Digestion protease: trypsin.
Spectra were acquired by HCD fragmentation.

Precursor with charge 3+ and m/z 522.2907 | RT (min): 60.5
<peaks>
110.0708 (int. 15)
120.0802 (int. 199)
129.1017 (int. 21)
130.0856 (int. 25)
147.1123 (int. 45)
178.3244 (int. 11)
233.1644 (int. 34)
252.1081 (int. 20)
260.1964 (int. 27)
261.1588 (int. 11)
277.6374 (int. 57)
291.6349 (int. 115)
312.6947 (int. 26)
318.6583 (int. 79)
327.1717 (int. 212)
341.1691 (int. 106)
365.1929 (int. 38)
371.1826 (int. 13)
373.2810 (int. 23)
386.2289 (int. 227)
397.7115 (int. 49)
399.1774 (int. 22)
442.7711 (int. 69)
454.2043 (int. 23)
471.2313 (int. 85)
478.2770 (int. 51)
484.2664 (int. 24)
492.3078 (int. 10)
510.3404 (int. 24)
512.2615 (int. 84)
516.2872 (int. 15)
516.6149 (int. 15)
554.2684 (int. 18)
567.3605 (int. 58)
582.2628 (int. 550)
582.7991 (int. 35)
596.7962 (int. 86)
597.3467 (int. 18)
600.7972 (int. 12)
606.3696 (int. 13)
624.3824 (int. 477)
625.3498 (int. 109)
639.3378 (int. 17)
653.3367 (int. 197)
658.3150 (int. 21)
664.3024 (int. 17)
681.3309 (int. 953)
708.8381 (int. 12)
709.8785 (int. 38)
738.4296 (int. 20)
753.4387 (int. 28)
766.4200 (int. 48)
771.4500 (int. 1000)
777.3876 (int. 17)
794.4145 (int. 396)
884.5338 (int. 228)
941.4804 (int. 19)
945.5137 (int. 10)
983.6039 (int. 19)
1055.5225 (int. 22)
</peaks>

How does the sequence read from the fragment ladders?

Given a precursor m/z of 522.2907 and a charge of 3+, the neutral mass equals 1563.850 Da.

From the C-terminus, the y series, with water plus one proton (19.018) as its origin:
y1 147.1123: +128.0945 = K
y2 260.1964: +113.0841 = L/I
y3 373.2810: +113.0846 = L/I
y4 510.3404: +137.0594 = H
y5 567.3605: +57.0201 = G
y6 624.3824: +57.0219 = G
y7 771.4500: +147.0676 = F
y8 884.5338: +113.0838 = L/I
y9 983.6039: +99.0701 = V
The whole peptide (MH+) lies 581.25 above the last y ion, matching residues not identified by this step

b-ion ladder, read starting at the N-terminus, from a single proton (1.007):
b? 454.2043: +453.1970 = residues not identified by this step
b? 582.2628: +128.0585 = Q
b? 681.3309: +99.0681 = V
b? 794.4145: +113.0836 = L/I
b? 941.4804: +147.0659 = F
b? 1055.5225: +114.0421 = possibly N, or G + G

So far the sequence reads {453.1970}QVLFGGHLLK, with masses in place of the unread parts. Mass does not tell L from I, so L stands for either.

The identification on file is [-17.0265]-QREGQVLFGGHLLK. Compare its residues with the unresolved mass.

- [-17.0265]-QREG: calculated 453.197, observed 453.1970
Its calculated mass is 1563.852 Da, and the precursor gives 1563.850.

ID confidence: 99%
Marked peaks: y1+ (147.11) | y2+ (260.20) | y3+ (373.28) | y4+ (510.34) | y5+ (567.36) | y6+ (624.38) | y6++ (312.69) | y7+ (771.45) | y7++ (386.23) | y8+ (884.53) | y8++ (442.77) | y9+ (983.60) | y9++ (492.31) | b4+ (454.20) | b5+ (582.26) | b5++ (291.63) | b6+ (681.33) | b6++ (341.17) | b7+ (794.41) | b7++ (397.71) | b8+ (941.48) | b10+ (1055.52) | b11++ (596.80) | b12++ (653.34) | b13++ (709.88) | y1-H2O+ (129.10) | y1-NH3+ (130.09) | b6-NH3+ (664.30) | b7-NH3+ (777.39) | a5+ (554.27) | a7+ (766.42) | precursor-H2O+++ (516.29) | precursor-NH3+++ (516.61) | internal LF-CO (233.16) | internal GGH (252.11) | internal LF (261.16) | internal GGHL (365.19) | internal FGGH (399.18) | internal REGQ (471.23) | imm H (110.07) | imm F (120.08)